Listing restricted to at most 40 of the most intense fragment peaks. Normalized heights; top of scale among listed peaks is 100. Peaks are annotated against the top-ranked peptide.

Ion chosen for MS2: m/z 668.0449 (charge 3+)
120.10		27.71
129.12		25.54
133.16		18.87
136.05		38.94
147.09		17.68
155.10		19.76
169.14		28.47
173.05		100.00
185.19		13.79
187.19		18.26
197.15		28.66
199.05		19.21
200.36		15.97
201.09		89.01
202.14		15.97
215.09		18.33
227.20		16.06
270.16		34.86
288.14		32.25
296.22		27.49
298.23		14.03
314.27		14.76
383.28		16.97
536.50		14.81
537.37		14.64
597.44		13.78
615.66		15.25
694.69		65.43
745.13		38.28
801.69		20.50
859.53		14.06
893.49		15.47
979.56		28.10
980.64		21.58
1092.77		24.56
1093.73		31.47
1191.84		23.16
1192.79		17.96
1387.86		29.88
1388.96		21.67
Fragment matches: 147.09 = y1 +K | 536.50 = y4 +NFK | 979.56 = y8 | 1191.84 = y10 +VI | 1387.86 = y12 +PV | 694.69 = y12++ | 745.13 = y13++ +T | 801.69 = y14++ +L | 201.09 = b2 +AE | 288.14 = b3 +S | 129.12 = y1-H2O | 270.16 = b3-H2O | 383.28 = b4-H2O | 597.44 = b6-H2O | 173.05 = a2 | 1092.77 = y9 or b11-H2O | 120.10 = imm F | 980.64 = y8 isotope | 1192.79 = y10 isotope | 1388.96 = y12 isotope
Call: AESILTPVVISNIENFKK [secure, 99%]
Mods: none
Formula: C91H152N22O28
Mass error: -0.9 ppm
Source protein: PTS system glucose-specific EIIA component (crr, Q9WXI7)
Precursor neutral mass: 2001.113 Da

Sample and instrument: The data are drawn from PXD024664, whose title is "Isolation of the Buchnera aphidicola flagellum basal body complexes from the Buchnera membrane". The sample material stems from Buchnera aphidicola str. APS (Acyrthosiphon pisum). Sample details: strain: APS (symbiont of Acyrthosiphon pisum); material: Buchnera cells isolated from pea aphids; host: Acyrthosiphon pisum line LSR1, 4th instar. Proteolysis was carried out with trypsin. Which instrument? Orbitrap Fusion. Low-resolution MS/MS; allow 0.5 m/z on fragment masses.